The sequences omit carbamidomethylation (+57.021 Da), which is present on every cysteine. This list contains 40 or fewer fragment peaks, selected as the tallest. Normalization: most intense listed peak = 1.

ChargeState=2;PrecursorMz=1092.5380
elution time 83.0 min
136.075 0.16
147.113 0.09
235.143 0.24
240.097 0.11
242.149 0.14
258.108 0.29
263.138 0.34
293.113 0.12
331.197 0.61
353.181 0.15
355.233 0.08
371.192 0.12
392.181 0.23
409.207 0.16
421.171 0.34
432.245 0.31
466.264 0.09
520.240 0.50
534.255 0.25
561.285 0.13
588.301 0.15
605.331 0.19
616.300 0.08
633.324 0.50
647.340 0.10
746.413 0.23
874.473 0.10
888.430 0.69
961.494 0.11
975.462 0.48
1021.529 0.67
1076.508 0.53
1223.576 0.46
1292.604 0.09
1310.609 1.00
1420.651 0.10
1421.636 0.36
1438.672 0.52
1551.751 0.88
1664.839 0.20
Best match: VYEQILQSFTSPTEETPSK
ID confidence: very high
Modified residues: none
Chemical formula: C97H150N22O35
Protein: N-acyl-aliphatic-L-amino acid amidohydrolase (AXG93_2175s1230, A0A176W631)
Neutral mass: 2183.061 Da
Order not fixed by the main ion series: V1-Y2, P12-E14, P17-S18
Annotated peaks:
y12+ 1310.609
y14+ 1551.751
y8+ 888.430
y3+ 331.197
y10+ 1076.508
y13+ 1438.672
b4+ 520.240
b5+ 633.324
y9+ 975.462
y11+ 1223.576
y13-NH3+ 1421.636
b2+ 263.138
YEQ internal 421.171
y4+ 432.245
EQ internal 258.108
YEQI internal 534.255
a2+ 235.143
b6+ 746.413
b3+ 392.181
y15+ 1664.839
a5+ 605.331
imm. Y 136.075
EQI-H2O internal 353.181
QI internal 242.149
y5+ 561.285
YE internal 293.113
EQI internal 371.192
b8+ 961.494
EQ-H2O internal 240.097
b7+ 874.473
y13-H2O+ 1420.651
y1+ 147.113
y12-H2O+ 1292.604
b5-NH3+ 616.300
QIL internal 355.233

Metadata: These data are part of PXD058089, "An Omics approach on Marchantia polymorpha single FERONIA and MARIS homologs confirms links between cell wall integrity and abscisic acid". Species: Marchantia polymorpha. Recorded for this sample: run type: fraction series; material: thallus with rhizoids; pooled conditions: Tak-1, Tak-2, Mpfer-1, Mpmri-1; extract: strong cation exchange fractionation; fraction: SCX fraction 5. The protease here was trypsin. Precursors were fragmented using HCD; instrument: Q Exactive Plus.